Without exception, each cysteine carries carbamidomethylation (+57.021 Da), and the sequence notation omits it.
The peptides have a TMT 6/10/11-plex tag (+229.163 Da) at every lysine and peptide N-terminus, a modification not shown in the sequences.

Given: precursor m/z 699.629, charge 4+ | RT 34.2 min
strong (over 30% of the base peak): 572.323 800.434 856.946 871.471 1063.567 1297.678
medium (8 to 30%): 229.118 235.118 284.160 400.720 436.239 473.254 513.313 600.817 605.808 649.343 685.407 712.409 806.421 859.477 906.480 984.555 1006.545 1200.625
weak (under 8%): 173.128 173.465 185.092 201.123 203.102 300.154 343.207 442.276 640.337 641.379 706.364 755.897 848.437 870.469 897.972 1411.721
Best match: NEVIDAIVTTVNPHGFFAQAGPLR, probability 99%
Elemental formula: C124[13C]4H200N33[15N]O36; Calculated mass: 2794.4969 Da; Cleavages seen: 18 of 23; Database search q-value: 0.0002; Taxon: Chaetomium thermophilum; Residues whose order the peaks leave open: N1-E2, A18-Q19, G21-R24
What each peak is: 173.128 -> int VT-CO; 185.092 -> int TT-H2O; 201.123 -> int VT; 203.102 -> int TT; 229.118 -> int EV; 235.118 -> int PH; 300.154 -> int IDA; 442.276 -> y4; 473.254 -> b2; 513.313 -> y5; 572.323 -> b3; 600.817 -> y11^2; 649.343 -> y12^2; 685.407 -> b4; 706.364 -> y13^2; 712.409 -> y7; 755.897 -> y14^2; 800.434 -> b5; 806.421 -> y15^2; 848.437 -> y16-NH3^2; 856.946 -> y16^2; 859.477 -> y8; 871.471 -> b6; 897.972 -> y17-NH3^2; 906.480 -> y17^2; 984.555 -> b7; 1006.545 -> y9; 1063.567 -> y10; 1200.625 -> y11; 1297.678 -> y12; 1411.721 -> y13

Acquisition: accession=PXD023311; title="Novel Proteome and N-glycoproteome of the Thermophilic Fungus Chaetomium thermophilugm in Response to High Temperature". The sample material stems from Thermochaetoides thermophila. The sample: strain: CGMCC 3.17990; material: mycelium; medium: CCM medium; time: 3 days growth; temperature: 30, 50 and 55 °C mixed in one TMT set; fraction: 9. Protein cleavage by trypsin. These are HCD spectra acquired on Q Exactive Plus.